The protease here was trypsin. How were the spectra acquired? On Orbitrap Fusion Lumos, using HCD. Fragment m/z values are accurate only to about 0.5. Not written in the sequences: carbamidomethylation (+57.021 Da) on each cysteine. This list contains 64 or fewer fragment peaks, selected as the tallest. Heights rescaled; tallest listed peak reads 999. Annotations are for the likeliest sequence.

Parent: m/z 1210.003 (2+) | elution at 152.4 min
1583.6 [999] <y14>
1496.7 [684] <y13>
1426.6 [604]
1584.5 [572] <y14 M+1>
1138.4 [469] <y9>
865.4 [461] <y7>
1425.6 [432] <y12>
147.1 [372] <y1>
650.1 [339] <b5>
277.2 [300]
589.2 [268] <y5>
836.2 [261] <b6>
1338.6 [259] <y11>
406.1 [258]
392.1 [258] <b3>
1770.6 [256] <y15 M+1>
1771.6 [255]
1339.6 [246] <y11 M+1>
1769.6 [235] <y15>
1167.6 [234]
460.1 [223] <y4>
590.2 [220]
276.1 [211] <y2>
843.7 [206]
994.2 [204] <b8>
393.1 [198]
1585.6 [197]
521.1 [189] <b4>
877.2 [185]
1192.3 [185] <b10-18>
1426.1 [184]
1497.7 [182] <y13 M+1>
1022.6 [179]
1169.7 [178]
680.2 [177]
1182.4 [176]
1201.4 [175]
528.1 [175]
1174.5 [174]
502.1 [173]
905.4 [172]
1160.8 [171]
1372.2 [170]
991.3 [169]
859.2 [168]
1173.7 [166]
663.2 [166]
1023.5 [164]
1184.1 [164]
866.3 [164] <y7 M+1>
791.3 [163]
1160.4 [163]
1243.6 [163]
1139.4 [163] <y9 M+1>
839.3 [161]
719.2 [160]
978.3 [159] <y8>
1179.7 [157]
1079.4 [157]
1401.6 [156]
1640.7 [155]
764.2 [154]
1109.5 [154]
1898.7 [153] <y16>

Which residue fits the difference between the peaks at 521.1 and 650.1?
The step is 129.0; glutamate (E) has residue mass 129.0 and matches it.

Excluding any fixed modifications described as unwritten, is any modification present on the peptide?
Yes, it carries oxidation on M3.

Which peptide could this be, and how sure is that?
DEM[Oxidation]EEWSASEACLFEEALEK
ID confidence: 0.99

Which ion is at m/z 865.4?
m/z 865.4: y7, the last 7 residues (FEEALEK), charge 1+.